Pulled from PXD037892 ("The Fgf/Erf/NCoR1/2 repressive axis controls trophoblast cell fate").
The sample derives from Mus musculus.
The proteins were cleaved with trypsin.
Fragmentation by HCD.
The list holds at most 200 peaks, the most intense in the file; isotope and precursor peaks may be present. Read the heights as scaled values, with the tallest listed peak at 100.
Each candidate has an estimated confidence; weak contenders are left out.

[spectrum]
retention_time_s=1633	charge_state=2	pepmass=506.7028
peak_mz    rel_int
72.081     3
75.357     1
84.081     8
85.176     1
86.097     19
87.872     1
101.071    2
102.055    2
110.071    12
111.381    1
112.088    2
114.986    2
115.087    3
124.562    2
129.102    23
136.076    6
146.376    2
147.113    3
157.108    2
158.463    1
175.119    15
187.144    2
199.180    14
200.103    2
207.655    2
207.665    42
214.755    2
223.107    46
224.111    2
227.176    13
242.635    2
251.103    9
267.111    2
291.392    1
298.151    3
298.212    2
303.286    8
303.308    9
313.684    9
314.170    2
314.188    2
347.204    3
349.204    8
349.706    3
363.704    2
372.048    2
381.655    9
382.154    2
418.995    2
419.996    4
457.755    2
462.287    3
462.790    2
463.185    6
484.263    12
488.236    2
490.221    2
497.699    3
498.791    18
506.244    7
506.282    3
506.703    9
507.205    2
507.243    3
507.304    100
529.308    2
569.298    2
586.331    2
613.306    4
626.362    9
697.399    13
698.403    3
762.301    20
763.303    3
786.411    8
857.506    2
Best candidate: SYC[Methylthio]EHTAR [99%]
PTMs: methylthio (MMTS) blocking on C3
Elemental formula: C40H61N13O14S2
Theoretical neutral mass: 1011.3902 Da
Error: +0.8 ppm
Intensity explained: 31%
Protein's organism: Mus musculus
Precursor neutral mass: 1011.391 Da
Residues whose order the peaks leave open: T6-A7
Fragment assignments: 102.055: immonium E | 110.071: immonium H | 112.088: immonium R-NH3 | 136.076: immonium Y | 157.108: y1-H2O | 175.119: y1 | 223.107: a2 | 224.111: a2 M+1 | 242.635: y4++ | 251.103: b2 | 298.151: y5-H2O++ | 347.204: y3 | 381.655: y6++ | 382.154: y6++ M+1 | 463.185: y7++ | 484.263: y4 | 497.699: parent-H2O++ | 506.703: parent++ | 507.205: parent++ M+1 | 613.306: y5 | 762.301: y6 | 763.303: y6 M+1